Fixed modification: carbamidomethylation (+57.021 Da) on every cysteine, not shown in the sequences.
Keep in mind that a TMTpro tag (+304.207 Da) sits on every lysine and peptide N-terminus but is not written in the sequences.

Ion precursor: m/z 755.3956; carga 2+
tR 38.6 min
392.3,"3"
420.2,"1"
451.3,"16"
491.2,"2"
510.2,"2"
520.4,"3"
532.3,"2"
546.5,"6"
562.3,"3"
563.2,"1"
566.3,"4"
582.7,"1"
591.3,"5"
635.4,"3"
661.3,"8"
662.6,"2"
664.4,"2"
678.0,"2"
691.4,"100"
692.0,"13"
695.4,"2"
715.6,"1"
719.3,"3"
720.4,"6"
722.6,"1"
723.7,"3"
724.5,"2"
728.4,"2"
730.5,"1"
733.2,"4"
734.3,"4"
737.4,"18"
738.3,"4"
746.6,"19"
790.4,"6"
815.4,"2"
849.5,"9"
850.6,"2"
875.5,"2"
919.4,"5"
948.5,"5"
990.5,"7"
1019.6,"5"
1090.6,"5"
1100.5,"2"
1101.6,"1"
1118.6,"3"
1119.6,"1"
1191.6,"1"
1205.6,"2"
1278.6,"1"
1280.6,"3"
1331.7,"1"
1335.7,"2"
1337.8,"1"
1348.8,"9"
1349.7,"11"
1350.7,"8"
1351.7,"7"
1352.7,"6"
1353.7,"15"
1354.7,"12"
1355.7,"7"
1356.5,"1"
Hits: {"SQAEEVAATGSR": "confident"}
PTMs: only the fixed ones
Theoretical neutral mass: 1508.7755 Da
Neutral mass: 1508.777 Da
Matched peaks: 392.3 b1, 420.2 y4, 451.3 y9-18^2, 491.2 y5, 520.4 b2, 562.3 y6, 563.2 y6 isotope, 591.3 b3, 661.3 y7, 720.4 b4, 746.6 parent-18^2, 790.4 y8, 849.5 b5, 850.6 b5 isotope, 919.4 y9, 948.5 b6, 990.5 y10, 1019.6 b7, 1090.6 b8, 1118.6 y11, 1119.6 y11 isotope, 1191.6 b9, 1335.7 b11

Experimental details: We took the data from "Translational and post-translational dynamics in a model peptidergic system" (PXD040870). Source species: Rattus norvegicus. Tissue lysed, trypsin digested, TMTpro 16-plex labelled and pooled; high pH reversed-phase fractionation (20 fractions) or TiO2/FeNTA phosphopeptide enrichment; nano-LC Orbitrap Fusion Lumos, SPS-MS3. Sample conditions: strain: Sprague Dawley; material: supraoptic nucleus (neuronal cell bodies); group: treatments mixed within TMT plex: control and 48 h water deprivation; fraction: 12. Proteins were digested with trypsin. How were the spectra acquired? On Orbitrap Fusion Lumos, using CID. MS2 resolution: low (0.5 m/z tolerance).